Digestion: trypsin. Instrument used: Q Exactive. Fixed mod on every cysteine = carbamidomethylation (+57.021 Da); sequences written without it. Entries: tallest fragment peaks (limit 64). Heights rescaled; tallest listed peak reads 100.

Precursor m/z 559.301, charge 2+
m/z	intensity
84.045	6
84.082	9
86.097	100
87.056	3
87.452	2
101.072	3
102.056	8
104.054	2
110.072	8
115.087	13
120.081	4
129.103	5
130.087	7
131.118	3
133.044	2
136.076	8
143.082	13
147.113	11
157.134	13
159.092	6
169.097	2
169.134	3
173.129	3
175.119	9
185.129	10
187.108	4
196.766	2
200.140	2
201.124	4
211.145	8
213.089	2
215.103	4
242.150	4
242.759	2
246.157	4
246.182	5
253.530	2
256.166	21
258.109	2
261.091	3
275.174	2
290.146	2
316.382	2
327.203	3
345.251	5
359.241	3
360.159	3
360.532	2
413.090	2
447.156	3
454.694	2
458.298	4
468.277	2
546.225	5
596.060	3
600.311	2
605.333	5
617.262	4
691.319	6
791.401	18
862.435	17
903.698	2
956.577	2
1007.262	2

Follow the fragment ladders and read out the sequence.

The precursor's neutral mass is 1116.587 Da, given m/z 559.301 and charge 2+.

From the C-terminus, the y series, with water plus one proton (19.018) as its origin:
y1 147.113: +128.095 = K
y2 246.182: +99.069 = V
y3 345.251: +99.069 = V
y5 605.333: +260.082 = a mass that would fit E + M
y(n) 791.401: +186.068 = a mass that would fit W, or A + D, or E + G
y(n) 862.435: +71.034 = A
Interval from the last y ion to the full peptide (MH+): 255.16 = a mass that would fit R + V

From the N-terminus, the b series, with one proton (1.007) as its origin:
b2 143.082: +142.075 = a mass that would fit A + A
b3 256.166: +113.084 = L/I
b4 327.203: +71.037 = A

These steps get as far as [142.075]LA[186.068][260.082]VVK, leaving the gaps open. Mass does not tell L from I, so L stands for either.

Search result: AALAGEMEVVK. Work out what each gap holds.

142.075 = AA (calculated 142.074)
186.068 = GE (calculated 186.064)
260.082 = ME (calculated 260.083)
The whole peptide comes to 1116.585 Da, against 1116.587 measured.

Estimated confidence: 99%
Peak labels: 84.045 -> immonium E-H2O; 84.082 -> immonium K-NH3; 86.097 -> immonium L/I; 102.056 -> immonium E; 104.054 -> immonium M; 115.087 -> a2; 129.103 -> y1-H2O; 130.087 -> y1-NH3; 143.082 -> b2; 147.113 -> y1; 157.134 -> int(AL-CO); 185.129 -> int(AL); 242.150 -> int(LAG); 246.182 -> y2; 256.166 -> b3; 258.109 -> int(AGE); 261.091 -> int(EM); 327.203 -> b4; 345.251 -> y3; 360.159 -> int(MEV); 447.156 -> int(GEME); 605.333 -> y5; 791.401 -> y7; 862.435 -> y8